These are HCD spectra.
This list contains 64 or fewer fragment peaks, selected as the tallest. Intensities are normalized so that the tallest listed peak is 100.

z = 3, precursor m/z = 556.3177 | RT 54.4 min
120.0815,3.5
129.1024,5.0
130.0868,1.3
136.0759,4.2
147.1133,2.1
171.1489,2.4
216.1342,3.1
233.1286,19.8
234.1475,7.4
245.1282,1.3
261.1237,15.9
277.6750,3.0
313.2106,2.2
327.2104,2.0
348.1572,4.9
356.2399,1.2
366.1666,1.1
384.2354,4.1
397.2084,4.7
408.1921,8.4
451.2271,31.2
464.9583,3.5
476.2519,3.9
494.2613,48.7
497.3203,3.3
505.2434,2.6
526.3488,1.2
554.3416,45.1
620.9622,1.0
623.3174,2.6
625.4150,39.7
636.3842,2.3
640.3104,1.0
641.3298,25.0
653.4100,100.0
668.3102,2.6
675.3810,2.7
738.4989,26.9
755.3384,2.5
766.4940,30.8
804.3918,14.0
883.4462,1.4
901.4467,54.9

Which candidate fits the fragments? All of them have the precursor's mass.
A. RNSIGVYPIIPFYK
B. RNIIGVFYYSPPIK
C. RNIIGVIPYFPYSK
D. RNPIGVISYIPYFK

C (RNIIGVIPYFPYSK). Matched b and y ions: 1 for A, 7 for B, 15 for C and 1 for D.

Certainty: 0.99
Explained peaks:
- Imm-F, 120.0815
- y1-H2O, 129.1024
- y1-NH3, 130.0868
- Imm-Y, 136.0759
- y1, 147.1133
- y2-H2O, 216.1342
- internal-PY-CO, 233.1286
- y2, 234.1475
- internal-FP, 245.1282
- internal-PY, 261.1237
- b5 2+, 277.6750
- b6 2+, 327.2104
- internal-PYS, 348.1572
- a3, 356.2399
- b3, 384.2354
- y3, 397.2084
- internal-PYF, 408.1921
- y7 2+, 451.2271
- y4-H2O, 476.2519
- y4, 494.2613
- b4, 497.3203
- internal-PYFP, 505.2434
- a5, 526.3488
- b5, 554.3416
- y5-H2O, 623.3174
- a6, 625.4150
- b6-NH3, 636.3842
- y5, 641.3298
- b6, 653.4100
- internal-PYFPY, 668.3102
- a7, 738.4989
- internal-PYFPYS, 755.3384
- b7, 766.4940
- y6, 804.3918
- y7, 901.4467